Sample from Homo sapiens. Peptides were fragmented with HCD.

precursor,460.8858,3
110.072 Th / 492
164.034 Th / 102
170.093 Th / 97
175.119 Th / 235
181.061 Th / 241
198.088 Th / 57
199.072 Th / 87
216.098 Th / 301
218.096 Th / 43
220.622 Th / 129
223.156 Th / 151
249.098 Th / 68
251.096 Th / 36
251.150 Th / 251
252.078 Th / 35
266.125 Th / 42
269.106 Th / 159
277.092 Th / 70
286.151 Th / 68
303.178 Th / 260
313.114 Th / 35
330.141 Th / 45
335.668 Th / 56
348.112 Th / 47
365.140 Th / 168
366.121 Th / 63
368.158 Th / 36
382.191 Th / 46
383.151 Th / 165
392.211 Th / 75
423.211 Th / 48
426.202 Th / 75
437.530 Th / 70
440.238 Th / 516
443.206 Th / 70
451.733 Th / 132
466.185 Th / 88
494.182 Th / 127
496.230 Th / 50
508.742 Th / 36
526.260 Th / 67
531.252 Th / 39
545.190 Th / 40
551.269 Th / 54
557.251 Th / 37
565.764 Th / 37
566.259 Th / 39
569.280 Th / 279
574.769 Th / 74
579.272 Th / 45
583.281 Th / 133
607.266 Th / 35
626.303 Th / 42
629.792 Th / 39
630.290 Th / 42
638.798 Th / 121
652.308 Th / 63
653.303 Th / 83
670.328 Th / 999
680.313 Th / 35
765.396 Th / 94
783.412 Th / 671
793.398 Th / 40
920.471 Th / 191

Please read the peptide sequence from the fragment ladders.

From precursor m/z 460.8858 and charge 3+, the neutral mass comes to 1379.636 Da.

y series read C-terminus first; origin at water plus a proton (19.018):
y1 175.119: +156.101 = R
y2 303.178: +128.059 = Q
y3 440.238: +137.060 = H
y4 569.280: +129.042 = E
y5 670.328: +101.048 = T
y6 783.412: +113.084 = L/I
y7 920.471: +137.059 = H
The whole peptide (MH+) lies 460.17 above the last y ion, matching a gap, not read here

b ladder from the N-terminus, baseline proton = 1.007:
b2 216.098: +215.091 = a gap, perhaps N + T, or Q + S
b3 330.141: +114.043 = N

Between the cleavages of b 330.141 and y 920.471, by the precursor mass: 131.04 = M

So far the sequence reads (215.091 Da)NMHLTEHQR, with masses in place of the unread parts. L is written for L/I.

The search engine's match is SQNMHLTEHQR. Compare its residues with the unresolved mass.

SQ accounts for the 215.091 gap (calc. 215.091).
Peptide mass: 1379.636 Da (calculated).

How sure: 0.99
Peaks accounted for: imm. H 110.07 | y_1+ 175.12 | b_2-H2O+ 198.09 | b_2-NH3+ 199.07 | b_2+ 216.10 | y_3++ 220.62 | internal-HL-CO 223.16 | internal-HL 251.15 | internal-HQ 266.13 | internal-MH 269.11 | y_2-NH3+ 286.15 | y_2+ 303.18 | b_3-NH3+ 313.11 | b_3+ 330.14 | y_5++ 335.67 | internal-TEH 368.16 | internal-MHL 382.19 | internal-NMH 383.15 | y_6++ 392.21 | y_3-NH3+ 423.21 | y_3+ 440.24 | y_7-H2O++ 451.73 | y_8++ 526.26 | y_4-H2O+ 551.27 | y_4+ 569.28 | y_9-NH3++ 574.77 | y_9++ 583.28 | y_10-NH3++ 638.80 | y_5-NH3+ 653.30 | y_5+ 670.33 | y_6-H2O+ 765.40 | y_6+ 783.41 | y_7+ 920.47